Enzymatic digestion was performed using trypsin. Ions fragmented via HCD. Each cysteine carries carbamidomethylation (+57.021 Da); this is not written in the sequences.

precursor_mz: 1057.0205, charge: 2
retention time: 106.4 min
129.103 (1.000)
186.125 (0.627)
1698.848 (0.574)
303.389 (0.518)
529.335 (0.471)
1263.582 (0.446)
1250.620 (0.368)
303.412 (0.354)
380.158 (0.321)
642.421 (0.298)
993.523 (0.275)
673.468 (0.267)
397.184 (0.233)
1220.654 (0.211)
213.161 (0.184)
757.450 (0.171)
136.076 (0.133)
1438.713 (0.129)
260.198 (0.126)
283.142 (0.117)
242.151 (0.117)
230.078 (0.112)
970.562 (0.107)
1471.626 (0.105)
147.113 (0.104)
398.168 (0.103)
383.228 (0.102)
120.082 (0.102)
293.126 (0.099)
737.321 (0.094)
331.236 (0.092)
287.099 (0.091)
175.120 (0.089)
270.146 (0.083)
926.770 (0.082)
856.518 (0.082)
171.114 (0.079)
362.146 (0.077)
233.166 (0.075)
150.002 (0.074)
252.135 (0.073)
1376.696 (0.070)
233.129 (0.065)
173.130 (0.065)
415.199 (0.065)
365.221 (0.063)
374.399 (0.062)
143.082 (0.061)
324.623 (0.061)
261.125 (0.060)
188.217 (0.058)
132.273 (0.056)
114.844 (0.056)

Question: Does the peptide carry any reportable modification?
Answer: No reportable modification.

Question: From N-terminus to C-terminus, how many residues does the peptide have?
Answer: 19 residues in total.

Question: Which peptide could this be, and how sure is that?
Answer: DNGKPYSMSYNVDLPTAIK
Conf.: 0.99

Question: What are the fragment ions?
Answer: 129.103 = y1-18; 136.076 = Y immonium; 147.113 = y1; 230.078 = b2; 252.135 = internal PTA-18; 260.198 = y2; 270.146 = internal PTA; 287.099 = b3; 331.236 = y3; 383.228 = internal LPTA; 397.184 = b4-18; 398.168 = b4-17; 415.199 = b4; 529.335 = y5; 642.421 = y6; 757.450 = y7; 856.518 = y8; 970.562 = y9; 1220.654 = y11; 1438.713 = y13; 1471.626 = b13; 1698.848 = y15

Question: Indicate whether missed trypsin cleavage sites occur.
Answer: It has none.

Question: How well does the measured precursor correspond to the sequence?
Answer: The calculated m/z equals 1057.0172; accordingly, the error equals +3.2 ppm.

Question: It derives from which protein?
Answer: aldehyde dehydrogenase (NAD(+)) (Q4QPQ0), residues 172 to 190; number of other genes with the same peptide: 2.